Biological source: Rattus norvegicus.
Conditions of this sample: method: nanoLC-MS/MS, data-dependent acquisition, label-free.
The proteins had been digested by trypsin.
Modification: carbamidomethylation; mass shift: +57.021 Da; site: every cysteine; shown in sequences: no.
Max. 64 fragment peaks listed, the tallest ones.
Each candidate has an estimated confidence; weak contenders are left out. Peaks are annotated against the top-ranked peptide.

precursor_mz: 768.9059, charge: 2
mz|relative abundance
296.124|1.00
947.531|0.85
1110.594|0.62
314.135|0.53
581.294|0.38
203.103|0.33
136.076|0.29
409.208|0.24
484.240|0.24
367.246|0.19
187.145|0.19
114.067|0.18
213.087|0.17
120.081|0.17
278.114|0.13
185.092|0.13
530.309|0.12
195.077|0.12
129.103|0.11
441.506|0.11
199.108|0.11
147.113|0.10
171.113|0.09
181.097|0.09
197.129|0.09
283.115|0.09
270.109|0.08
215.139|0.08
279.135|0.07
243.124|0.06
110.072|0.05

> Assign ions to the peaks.
203.10  y2
484.24  y5
581.29  y6
947.53  y9
1110.59  y10
213.09  b2
314.14  b3
195.08  b2-H2O
296.12  b3-H2O
409.21  b4-H2O
185.09  a2
171.11  internal PT-CO
181.10  internal PT-H2O
187.15  internal TI-CO
197.13  internal TI-H2O
199.11  internal PT
215.14  internal TI
367.25  internal PLR
530.31  internal YPLR
136.08  imm Y

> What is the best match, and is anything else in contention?
DPTIYPLRPPPSPS (0.99)

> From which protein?
Immunoglobulin heavy constant epsilon (ENSRNOG00000063638, A0A8I5ZMX9), residues 11 to 24; it is shared, with other genes numbering 2.